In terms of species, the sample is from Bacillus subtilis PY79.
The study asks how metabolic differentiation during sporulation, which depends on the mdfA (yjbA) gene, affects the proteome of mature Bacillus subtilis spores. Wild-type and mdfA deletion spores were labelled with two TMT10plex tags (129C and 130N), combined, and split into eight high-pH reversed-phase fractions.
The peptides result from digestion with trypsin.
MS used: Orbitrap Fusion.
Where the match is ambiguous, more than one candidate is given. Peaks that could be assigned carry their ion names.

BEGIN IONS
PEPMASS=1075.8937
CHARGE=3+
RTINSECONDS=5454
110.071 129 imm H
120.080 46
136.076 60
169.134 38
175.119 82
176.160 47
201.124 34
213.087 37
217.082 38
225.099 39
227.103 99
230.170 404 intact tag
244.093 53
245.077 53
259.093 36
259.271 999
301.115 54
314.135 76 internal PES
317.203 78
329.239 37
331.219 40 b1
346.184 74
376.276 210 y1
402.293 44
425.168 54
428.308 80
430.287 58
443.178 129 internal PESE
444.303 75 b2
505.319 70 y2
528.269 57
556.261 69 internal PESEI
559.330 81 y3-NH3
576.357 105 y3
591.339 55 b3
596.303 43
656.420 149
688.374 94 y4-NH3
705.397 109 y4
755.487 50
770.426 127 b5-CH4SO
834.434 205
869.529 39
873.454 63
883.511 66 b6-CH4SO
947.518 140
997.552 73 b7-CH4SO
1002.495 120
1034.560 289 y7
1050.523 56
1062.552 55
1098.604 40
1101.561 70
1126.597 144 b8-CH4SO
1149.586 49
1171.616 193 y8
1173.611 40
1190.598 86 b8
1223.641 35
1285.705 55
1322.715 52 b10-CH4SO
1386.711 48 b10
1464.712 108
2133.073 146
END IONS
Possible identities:
#1 [TMT6plex]-TLM[Oxidation]NELNEPVPESEIIHSLEEAEK[TMT6plex] (0.99)
Modifications: a TMT 6/10/11-plex tag on the N-terminus, oxidation on M3 and a TMT 6/10/11-plex tag on K24
Calculated mass: 3224.6528 Da
Mass error: +2.0 ppm
Bond coverage: 11 of 23
From protein: Carbamoyl phosphate synthase pyrimidine-specific large chain (pyrAB, P25994)
Species: Bacillus subtilis